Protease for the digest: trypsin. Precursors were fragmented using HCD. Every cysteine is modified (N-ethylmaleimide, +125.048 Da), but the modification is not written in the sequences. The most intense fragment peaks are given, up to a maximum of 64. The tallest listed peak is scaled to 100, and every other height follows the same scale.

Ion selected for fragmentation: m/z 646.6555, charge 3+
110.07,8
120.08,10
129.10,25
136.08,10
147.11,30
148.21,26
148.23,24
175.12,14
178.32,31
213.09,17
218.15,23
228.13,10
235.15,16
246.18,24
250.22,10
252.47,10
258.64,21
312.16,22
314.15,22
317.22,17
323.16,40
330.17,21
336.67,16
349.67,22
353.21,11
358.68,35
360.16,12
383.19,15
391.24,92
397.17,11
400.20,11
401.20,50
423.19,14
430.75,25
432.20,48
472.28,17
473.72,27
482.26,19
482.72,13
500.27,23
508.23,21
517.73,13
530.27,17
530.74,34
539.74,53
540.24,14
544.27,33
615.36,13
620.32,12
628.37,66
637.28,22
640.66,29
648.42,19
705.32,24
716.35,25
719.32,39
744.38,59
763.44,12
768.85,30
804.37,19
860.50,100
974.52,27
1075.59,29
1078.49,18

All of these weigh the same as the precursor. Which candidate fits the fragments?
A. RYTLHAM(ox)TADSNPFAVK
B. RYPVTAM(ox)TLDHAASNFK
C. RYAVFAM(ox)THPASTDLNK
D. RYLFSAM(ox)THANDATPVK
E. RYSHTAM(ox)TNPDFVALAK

Option: E; peptide: RYSHTAM(ox)TNPDFVALAK. b and y ions that find a matching peak: 3 for A, 1 for B, 1 for C, 3 for D and 19 for E.

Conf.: 99%
Annotated peaks: y1 (147.11); y2 (218.15); y6 (648.42); y7 (763.44); y8 (860.50); y8++ (430.75); y9 (974.52); y10 (1075.59); b4 (544.27); b5++ (323.16); b6 (716.35); b6++ (358.68); b7++ (432.20); b8++ (482.72); b9 (1078.49); b9++ (539.74); b12++ (719.32); b13++ (768.85); b14++ (804.37); y1-H2O (129.10); b5-H2O++ (314.15); b6-H2O++ (349.67); b7-H2O++ (423.19); b8-H2O++ (473.72); b9-H2O++ (530.74); prec-H2O+++ (640.66); int(PD) (213.09); int(PDF) (360.16); int(PDFVA) (530.27); imm. H (110.07); imm. F (120.08); imm. Y (136.08)